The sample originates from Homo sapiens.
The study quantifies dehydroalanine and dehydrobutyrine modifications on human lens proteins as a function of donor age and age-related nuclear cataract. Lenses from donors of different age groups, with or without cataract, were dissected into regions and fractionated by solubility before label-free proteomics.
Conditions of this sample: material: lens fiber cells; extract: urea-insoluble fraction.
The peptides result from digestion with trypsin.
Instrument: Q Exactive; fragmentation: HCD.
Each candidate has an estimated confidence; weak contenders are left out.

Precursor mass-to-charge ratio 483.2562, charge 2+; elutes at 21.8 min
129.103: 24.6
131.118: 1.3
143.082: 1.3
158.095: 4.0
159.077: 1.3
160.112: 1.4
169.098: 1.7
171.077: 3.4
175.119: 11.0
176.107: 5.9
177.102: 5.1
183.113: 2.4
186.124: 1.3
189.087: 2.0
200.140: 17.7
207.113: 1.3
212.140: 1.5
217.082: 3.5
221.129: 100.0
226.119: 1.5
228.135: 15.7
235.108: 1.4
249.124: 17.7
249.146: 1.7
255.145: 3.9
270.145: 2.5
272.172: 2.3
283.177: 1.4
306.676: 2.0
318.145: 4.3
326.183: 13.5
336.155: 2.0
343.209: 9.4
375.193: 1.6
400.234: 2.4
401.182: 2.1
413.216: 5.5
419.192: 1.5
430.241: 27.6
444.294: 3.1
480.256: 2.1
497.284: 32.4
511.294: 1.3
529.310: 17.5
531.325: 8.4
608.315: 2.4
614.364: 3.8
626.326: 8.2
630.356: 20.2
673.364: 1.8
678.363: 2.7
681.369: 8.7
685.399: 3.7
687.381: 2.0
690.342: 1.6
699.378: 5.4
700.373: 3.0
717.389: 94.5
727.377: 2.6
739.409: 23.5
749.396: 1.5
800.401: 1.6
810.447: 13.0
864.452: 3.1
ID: TFSTVSPAR
How sure: high
Not ruled out: n/a
Elemental formula: C42H68N12O14
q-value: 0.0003
Fragment ions: y1 = 175.12, y3 = 343.21, y4 = 430.24, y5 = 529.31, y6 = 630.36, y7 = 717.39, y8 = 864.45, b2 = 249.12, b3 = 336.16, y1-NH3 = 158.10, y3-NH3 = 326.18, y4-NH3 = 413.22, y4-NH3 2+ = 207.11, y5-H2O = 511.29, y6-H2O 2+ = 306.68, y7-H2O = 699.38, b3-H2O = 318.15, b4-H2O = 419.19, a2 = 221.13, PA internal = 169.10, ST-H2O internal = 171.08, ST internal = 189.09, FS internal = 235.11